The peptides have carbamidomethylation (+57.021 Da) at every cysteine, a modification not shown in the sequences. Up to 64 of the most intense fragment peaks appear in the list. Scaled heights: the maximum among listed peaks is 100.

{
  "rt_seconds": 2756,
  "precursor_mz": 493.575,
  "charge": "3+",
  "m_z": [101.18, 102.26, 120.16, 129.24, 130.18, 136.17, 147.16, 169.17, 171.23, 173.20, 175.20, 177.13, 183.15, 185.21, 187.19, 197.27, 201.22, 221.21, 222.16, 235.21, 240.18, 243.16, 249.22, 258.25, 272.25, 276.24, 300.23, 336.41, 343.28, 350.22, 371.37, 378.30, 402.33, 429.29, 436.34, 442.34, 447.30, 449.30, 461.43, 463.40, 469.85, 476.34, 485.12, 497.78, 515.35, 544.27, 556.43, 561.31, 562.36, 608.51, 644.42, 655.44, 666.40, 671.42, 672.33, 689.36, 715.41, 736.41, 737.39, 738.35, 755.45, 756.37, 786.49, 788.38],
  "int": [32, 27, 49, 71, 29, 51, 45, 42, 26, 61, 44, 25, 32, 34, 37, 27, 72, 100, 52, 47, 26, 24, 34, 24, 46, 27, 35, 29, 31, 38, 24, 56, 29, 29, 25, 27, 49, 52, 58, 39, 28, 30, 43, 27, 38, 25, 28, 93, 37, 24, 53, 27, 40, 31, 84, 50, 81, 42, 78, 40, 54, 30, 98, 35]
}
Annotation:
147.16  y1 +K
276.24  y2 +E
447.30  y4 +GN
561.31  y5 +N
689.36  y6 +Q
788.38  y7 +V
378.30  b3 +VYD
449.30  b4 +A
258.25  y2-H2O
429.29  y4-H2O
336.41  y6-H2O(2+)
235.21  a2
350.22  a3
544.27  y5-NH3 or b5-H2O
136.17  immonium Y
Candidate: VYDALEVQNGNEK
Posterior probability: 99%
Modified residues: none | Calculated mass: 1477.7049 Da | Matched intensity: 24% | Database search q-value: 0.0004 | Measured neutral mass: 1477.703 Da

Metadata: Sample source (organism): Salmonella phage SPN3US. Sample details: material: cells; medium: M9CA medium with glucose. Proteolytic enzyme: trypsin. Run on Orbitrap Fusion Lumos. Fragment m/z values are accurate only to about 0.5.